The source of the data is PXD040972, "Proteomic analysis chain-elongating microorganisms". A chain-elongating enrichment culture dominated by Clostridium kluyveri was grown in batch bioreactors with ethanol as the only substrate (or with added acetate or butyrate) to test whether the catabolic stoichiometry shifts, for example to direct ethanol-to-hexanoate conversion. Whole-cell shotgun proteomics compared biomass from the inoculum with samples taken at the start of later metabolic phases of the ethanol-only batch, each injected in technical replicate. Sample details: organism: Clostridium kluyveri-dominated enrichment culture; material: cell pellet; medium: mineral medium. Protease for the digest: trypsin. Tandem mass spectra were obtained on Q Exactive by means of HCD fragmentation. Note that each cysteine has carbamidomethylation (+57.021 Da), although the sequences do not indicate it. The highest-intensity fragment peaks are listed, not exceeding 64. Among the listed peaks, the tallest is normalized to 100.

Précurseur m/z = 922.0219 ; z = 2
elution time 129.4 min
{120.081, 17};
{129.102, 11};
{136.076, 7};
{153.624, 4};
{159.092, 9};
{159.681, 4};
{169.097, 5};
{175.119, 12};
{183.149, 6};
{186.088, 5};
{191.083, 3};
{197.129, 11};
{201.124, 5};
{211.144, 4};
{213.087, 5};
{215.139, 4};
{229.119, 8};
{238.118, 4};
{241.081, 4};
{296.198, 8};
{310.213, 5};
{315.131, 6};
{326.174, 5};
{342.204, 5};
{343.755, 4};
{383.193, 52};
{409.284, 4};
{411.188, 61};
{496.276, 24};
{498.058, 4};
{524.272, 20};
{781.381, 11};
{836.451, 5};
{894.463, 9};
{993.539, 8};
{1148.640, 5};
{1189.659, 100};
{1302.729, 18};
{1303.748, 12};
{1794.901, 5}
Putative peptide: QEGLIIPVVITVYQDR 90%
Modified residues: none
Formula: C84H139N21O25
Mass error: +2.2 ppm
Matched intensity: 61%
Precursor neutral mass: 1842.029 Da
Assignments:
imm(Y) 136.076
y1 175.119
int(IP-CO) 183.149
int(PV) 197.129
int(TV) 201.124
int(IP) 211.144
int(IT) 215.139
b2-NH3 241.081
int(PVV) 296.198
int(IPV) 310.213
b3 315.131
int(IPVV) 409.284
b4-NH3 411.188
b5-NH3 524.272
y6 781.381
y7 894.463
y8 993.539
y10 1189.659
y11 1302.729